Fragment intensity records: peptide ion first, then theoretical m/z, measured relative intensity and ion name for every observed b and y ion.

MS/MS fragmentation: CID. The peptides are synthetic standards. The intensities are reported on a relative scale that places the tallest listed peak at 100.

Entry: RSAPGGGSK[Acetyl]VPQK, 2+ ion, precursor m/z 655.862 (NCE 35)
244.140 = 2 [b2]
275.171 = 1 [y2]
315.178 = 2 [b3]
372.224 = 43 [y3]
412.230 = 3 [b4]
470.254 = 2 [b10²⁺]
471.293 = 3 [y4]
583.295 = 3 [b7]
641.398 = 1 [y5]
670.327 = 1 [b8]
840.432 = 11 [b9]
939.501 = 100 [b10]
996.547 = 4 [y10]
1154.616 = 1 [y12]
1164.612 = 6 [b12]

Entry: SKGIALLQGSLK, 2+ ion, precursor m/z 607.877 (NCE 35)
216.134 = 15 [b2]
260.197 = 3 [y2]
273.156 = 2 [b3]
323.200 = 2 [y6²⁺]
347.229 = 3 [y3]
386.240 = 15 [b4]
404.250 = 11 [y4]
434.766 = 1 [b9²⁺]
457.277 = 11 [b5]
471.803 = 1 [y9²⁺]
478.282 = 1 [b10²⁺]
500.314 = 8 [y10²⁺]
532.309 = 14 [y5]
534.824 = 2 [b11²⁺]
564.361 = 10 [y11²⁺]
570.361 = 18 [b6]
645.393 = 31 [y6]
683.445 = 12 [b7]
758.477 = 33 [y7]
811.504 = 10 [b8]
829.514 = 89 [y8]
868.525 = 3 [b9]
942.598 = 13 [y9]
955.557 = 5 [b10]
999.620 = 100 [y10]
1068.641 = 8 [b11]

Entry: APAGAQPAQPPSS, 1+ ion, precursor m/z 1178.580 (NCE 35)
368.193 = 1 [b5]
387.187 = 8 [y4]
496.251 = 6 [b6]
593.304 = 3 [b7]
664.341 = 6 [b8]
683.336 = 20 [y7]
792.400 = 100 [b9]
811.394 = 2 [y8]
889.453 = 3 [b10]
939.453 = 1 [y10]
1010.490 = 2 [y11]
1073.537 = 15 [b12]
1107.543 = 1 [y12]

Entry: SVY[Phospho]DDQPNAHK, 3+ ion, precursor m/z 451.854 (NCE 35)
187.108 = 8 [b2]
284.172 = 5 [y2]
347.685 = 6 [y6²⁺]
355.209 = 2 [y3]
405.199 = 5 [y7²⁺]
430.137 = 6 [b3]
462.712 = 3 [y8²⁺]
469.252 = 2 [y4]
545.164 = 4 [b4]
566.305 = 13 [y5]
584.227 = 100 [y9²⁺]
604.224 = 2 [b10²⁺]
633.761 = 4 [y10²⁺]
660.191 = 10 [b5]
694.363 = 1 [y6]

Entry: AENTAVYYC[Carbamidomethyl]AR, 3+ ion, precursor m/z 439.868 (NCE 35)
175.119 = 2 [y1]
201.087 = 2 [b2]
203.597 = 9 [y3²⁺]
246.156 = 6 [y2]
285.129 = 26 [y4²⁺]
366.660 = 100 [y5²⁺]
406.187 = 25 [y3]
416.178 = 11 [b4]
487.215 = 6 [b5]
569.250 = 55 [y4]
586.283 = 14 [b6]
732.313 = 25 [y5]
749.346 = 2 [b7]